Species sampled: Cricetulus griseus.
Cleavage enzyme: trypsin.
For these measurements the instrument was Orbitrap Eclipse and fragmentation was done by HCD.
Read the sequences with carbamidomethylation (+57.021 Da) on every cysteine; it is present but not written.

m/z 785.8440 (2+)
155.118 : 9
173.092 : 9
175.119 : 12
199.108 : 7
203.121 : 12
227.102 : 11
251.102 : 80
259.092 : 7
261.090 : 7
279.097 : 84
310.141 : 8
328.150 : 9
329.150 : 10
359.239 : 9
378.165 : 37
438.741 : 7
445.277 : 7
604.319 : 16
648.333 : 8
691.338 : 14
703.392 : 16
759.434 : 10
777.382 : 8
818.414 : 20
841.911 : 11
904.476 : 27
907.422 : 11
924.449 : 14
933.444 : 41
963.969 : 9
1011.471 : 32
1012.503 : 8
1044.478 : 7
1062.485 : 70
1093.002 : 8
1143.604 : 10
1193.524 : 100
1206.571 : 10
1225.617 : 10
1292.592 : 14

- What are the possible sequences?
  DYVMEDDVNMAIR 0.99

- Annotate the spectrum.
  m/z 175.119: y1
m/z 251.102: a2
m/z 261.090: b2-H2O
m/z 279.097: b2
m/z 359.239: y3
m/z 378.165: b3
m/z 604.319: y5
m/z 703.392: y6
m/z 818.414: y7
m/z 933.444: y8
m/z 1044.478: y9-H2O
m/z 1062.485: y9
m/z 1193.524: y10
m/z 1292.592: y11